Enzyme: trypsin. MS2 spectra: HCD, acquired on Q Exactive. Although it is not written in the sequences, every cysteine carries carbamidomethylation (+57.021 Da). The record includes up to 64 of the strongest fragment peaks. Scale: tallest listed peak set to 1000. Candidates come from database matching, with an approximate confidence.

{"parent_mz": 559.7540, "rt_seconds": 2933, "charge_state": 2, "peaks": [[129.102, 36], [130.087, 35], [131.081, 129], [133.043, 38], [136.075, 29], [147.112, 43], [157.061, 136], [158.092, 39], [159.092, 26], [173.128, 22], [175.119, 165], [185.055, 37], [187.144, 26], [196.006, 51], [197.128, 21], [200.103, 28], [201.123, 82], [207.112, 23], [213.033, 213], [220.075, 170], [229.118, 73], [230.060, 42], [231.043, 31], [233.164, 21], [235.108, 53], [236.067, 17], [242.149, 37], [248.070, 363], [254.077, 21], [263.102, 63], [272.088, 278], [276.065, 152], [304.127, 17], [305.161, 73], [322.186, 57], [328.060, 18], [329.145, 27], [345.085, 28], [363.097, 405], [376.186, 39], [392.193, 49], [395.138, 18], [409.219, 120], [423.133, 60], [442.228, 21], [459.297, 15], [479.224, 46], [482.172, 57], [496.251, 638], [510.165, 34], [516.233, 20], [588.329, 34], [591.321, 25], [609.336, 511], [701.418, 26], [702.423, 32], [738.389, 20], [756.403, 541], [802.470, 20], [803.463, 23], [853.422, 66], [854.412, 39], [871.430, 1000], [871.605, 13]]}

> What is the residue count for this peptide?
It contains 9 residues.

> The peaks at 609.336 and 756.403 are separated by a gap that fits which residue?
The distance between the peaks is 147.067, which fits the residue mass of phenylalanine (F), 147.068.

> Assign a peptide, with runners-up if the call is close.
{"SCDFLSSFR": 0.99}

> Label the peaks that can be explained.
- 871.430: y7
- 496.251: y4
- 756.403: y6
- 609.336: y5
- 363.097: b3
- 248.070: b2
- 220.075: a2
- 175.119: y1
- 276.065: internal-CD
- 409.219: y3
- 201.123: internal-LS
- 305.161: y2-NH3
- 853.422: y7-H2O
- 263.102: internal-DF
- 423.133: internal-CDF
- 482.172: a4
- 322.186: y2
- 235.108: internal-SF
- 392.193: y3-NH3
- 479.224: y4-NH3
- 230.060: b2-H2O
- 158.092: y1-NH3
- 376.186: internal-DFL
- 854.412: y7-NH3
- 133.043: immonium C(cam)
- 510.165: b4
- 345.085: b3-H2O
- 591.321: y5-H2O
- 207.112: internal-SF-CO
- 173.128: internal-LS-CO
- 738.389: y6-H2O
- 516.233: y8^2